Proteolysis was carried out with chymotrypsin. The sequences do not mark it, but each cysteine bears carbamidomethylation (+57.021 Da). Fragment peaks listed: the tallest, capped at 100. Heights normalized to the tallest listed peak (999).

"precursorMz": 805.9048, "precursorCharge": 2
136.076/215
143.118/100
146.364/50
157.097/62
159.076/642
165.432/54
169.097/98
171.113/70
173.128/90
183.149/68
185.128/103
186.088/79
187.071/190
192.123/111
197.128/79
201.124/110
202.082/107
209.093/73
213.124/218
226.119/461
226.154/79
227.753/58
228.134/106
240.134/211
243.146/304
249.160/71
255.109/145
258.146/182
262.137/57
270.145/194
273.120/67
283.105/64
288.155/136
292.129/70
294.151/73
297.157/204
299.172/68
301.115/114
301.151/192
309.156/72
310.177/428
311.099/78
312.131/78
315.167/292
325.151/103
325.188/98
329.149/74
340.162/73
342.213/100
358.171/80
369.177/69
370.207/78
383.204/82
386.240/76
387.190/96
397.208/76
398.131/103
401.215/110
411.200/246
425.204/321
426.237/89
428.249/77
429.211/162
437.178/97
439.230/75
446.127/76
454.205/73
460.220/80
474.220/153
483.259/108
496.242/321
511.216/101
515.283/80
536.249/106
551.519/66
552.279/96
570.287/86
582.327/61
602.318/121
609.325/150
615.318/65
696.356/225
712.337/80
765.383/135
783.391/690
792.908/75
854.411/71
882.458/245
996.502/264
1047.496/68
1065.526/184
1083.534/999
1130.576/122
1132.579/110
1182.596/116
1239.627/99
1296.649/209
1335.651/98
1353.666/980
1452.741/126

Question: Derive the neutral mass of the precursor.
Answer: Subtract 1.00728 from the m/z and multiply the result by 2: 1609.795 Da.

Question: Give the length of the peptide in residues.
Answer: Length: 17 residues.

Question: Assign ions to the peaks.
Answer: 310.177 (y(2) +KY); 425.204 (y(3) +D); 496.242 (y(4) +A); 609.325 (y(5) +L); 696.356 (y(6) +S); 783.391 (y(7) +S); 882.458 (y(8) +V); 996.502 (y(9) +N); 1083.534 (y(10) +S); 1182.596 (y(11) +V); 1239.627 (y(12) +G); 1296.649 (y(13) +G); 1353.666 (y(14) +G); 1452.741 (y(15) +V); 159.076 (b(2) +SA); 258.146 (b(3) +V); 315.167 (b(4) +G); 429.211 (b(6) +GG); 615.318 (b(8) +VS); 765.383 (y(7)-H2O); 1065.526 (y(10)-H2O); 1335.651 (y(14)-H2O); 240.134 (b(3)-H2O); 297.157 (b(4)-H2O); 411.200 (b(6)-H2O); 401.215 (a(6)); 143.118 (int(AV-CO)); 157.097 (int(VG)); 171.113 (int(AV)); 173.128 (int(SL-CO)); 185.128 (int(LA)); 187.071 (int(AD)); 201.124 (int(SL)); 202.082 (int(SN)); 228.134 (int(AVG)); 270.145 (int(SSL-H2O)); 288.155 (int(SSL)); 301.151 (int(VSN)); 358.171 (int(GVSN)); 387.190 (int(SLAD)); 428.249 (int(LADK)); 136.076 (imm(Y))

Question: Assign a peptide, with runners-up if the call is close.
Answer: SAVGGGVSNVSSLADKY [near certain, 99%]

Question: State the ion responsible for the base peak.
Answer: m/z 1083.534 represents y(10), namely the last 10 residues (SNVSSLADKY), charge 1+.

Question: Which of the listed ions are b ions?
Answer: b2, b3, b4, b6 and b8.

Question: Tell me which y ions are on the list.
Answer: y2, y3, y4, y5, y6, y7, y8, y9, y10, y11, y12, y13, y14 and y15.